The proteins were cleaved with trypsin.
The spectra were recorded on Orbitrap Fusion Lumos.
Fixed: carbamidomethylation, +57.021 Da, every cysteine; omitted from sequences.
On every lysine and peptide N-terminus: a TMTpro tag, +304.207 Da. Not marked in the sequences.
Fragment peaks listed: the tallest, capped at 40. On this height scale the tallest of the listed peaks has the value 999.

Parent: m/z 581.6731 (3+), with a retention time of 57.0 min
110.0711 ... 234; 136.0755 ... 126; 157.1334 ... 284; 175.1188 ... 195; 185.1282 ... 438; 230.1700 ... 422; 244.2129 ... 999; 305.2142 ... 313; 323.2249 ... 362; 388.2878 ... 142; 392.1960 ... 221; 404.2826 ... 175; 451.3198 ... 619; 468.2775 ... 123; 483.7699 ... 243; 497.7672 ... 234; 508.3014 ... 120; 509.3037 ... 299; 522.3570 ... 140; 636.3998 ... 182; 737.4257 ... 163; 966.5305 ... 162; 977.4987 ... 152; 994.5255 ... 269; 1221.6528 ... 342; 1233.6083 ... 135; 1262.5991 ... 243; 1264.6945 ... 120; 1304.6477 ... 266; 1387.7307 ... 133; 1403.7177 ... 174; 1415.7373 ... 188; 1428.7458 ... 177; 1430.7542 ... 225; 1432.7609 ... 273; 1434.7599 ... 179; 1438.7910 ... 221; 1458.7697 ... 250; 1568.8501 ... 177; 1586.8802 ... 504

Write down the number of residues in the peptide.
Peptide length = 9 residues.

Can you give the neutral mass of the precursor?
A neutral mass of 1741.997 Da follows from (m/z − 1.00728) × 3.

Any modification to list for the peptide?
No, none.

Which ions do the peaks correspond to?
451.32 [y1]; 522.36 [y2]; 636.40 [y3]; 737.43 [b3]; 994.53 [b5]; 497.77 [b5++]; 1221.65 [b7]; 1264.69 [y8-H2O]; 977.50 [b5-NH3]; 966.53 [a5]; 305.21 [cleaved tag]

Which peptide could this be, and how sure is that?
RFEQEINAK, high

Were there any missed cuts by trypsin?
It contains 1, located after R1.

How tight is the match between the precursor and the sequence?
Compared with the calculated m/z (581.6730), the error amounts to +0.1 ppm.